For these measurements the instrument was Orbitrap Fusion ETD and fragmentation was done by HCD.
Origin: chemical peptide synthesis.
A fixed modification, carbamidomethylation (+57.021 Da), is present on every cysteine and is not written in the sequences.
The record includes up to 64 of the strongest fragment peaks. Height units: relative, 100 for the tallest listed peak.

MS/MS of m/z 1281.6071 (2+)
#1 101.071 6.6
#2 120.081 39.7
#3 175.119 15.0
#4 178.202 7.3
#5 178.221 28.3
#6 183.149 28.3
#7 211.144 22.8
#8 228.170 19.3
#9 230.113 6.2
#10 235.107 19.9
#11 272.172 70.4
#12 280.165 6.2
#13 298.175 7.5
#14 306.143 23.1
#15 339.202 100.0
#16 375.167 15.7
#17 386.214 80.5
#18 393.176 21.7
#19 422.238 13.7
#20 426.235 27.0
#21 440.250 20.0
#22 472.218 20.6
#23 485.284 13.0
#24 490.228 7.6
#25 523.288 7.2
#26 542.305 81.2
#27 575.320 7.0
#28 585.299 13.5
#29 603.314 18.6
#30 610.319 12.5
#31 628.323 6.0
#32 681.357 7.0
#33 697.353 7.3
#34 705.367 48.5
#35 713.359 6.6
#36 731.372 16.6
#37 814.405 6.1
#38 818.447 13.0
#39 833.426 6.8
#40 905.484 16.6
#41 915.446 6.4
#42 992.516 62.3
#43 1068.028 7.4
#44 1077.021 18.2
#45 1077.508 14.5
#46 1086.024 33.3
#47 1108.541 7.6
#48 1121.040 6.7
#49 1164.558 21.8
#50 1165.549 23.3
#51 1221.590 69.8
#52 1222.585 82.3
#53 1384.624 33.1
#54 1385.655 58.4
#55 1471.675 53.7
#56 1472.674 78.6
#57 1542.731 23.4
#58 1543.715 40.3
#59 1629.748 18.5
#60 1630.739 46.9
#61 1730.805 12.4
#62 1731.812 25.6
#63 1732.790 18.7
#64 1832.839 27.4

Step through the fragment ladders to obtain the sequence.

The precursor's neutral mass is 2561.200 Da, given m/z 1281.6071 and charge 2+.

y ions: C-terminus first, starting mass water plus a proton (19.018):
y1 175.119: +156.101 = R
y2 272.172: +97.053 = P
y3 386.214: +114.042 = N
y4 485.284: +99.070 = V
y5 542.305: +57.021 = G
y6 705.367: +163.062 = Y
y7 818.447: +113.080 = L/I
y8 905.484: +87.037 = S
y9 992.516: +87.032 = S
y11 1164.558: +172.042 = a gap that fits D + G (order open)
y12 1221.590: +57.032 = G
y14 1471.675: +250.085 = a gap that fits S + Y (order open)
y15 1542.731: +71.056 = A
y16 1629.748: +87.017 = S
y17 1730.805: +101.057 = T
Subtract the last y ion from the whole peptide (MH+): 831.40 = a gap, not read here

b series | from N-terminus | start H+ (1.007):
b 306.143: +305.136 = a gap, not read here
b 393.176: +87.033 = S
b 490.228: +97.052 = P
b 603.314: +113.086 = L/I
b 731.372: +128.058 = Q

The complement of y 1730.805 lies 101.04 from b 731.372: T

Sequence with mass gaps: <gap 305.136>SPLQTTSA<gap 250.085>G<gap 172.042>SSLYGVNPR. L is written for L/I.

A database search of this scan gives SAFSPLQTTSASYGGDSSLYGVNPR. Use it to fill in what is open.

- SAF: calculated 305.138, observed 305.136
- SY: calculated 250.095, observed 250.085
- GD: calculated 172.048, observed 172.042
The whole peptide comes to 2561.203 Da, against 2561.200 measured.

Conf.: 99%
Identified fragments:
175.119: y1
272.172: y2
386.214: y3
485.284: y4
542.305: y5
705.367: y6
818.447: y7
905.484: y8
992.516: y9
1164.558: y11
1221.590: y12
1471.675: y14
1542.731: y15
1629.748: y16
1730.805: y17
306.143: b3
393.176: b4
490.228: b5
603.314: b6
731.372: b7
1077.021: y21-NH3 2+
375.167: b4-H2O
472.218: b5-H2O
585.299: b6-H2O
713.359: b7-H2O
814.405: b8-H2O
915.446: b9-H2O
575.320: a6
183.149: PL-CO internal
211.144: PL internal
230.113: QT internal
235.107: FS internal
280.165: SPL-H2O internal
298.175: SPL internal
339.202: PLQ internal
426.235: SPLQ internal
440.250: PLQT internal
628.323: PLQTTS internal
101.071: imm. Q
120.081: imm. F
1077.508: y21-NH3 2+ iso1
1165.549: y11 iso1
1222.585: y12 iso1
1472.674: y14 iso1
1543.715: y15 iso1
1731.812: y17 iso1
1732.790: y17 iso2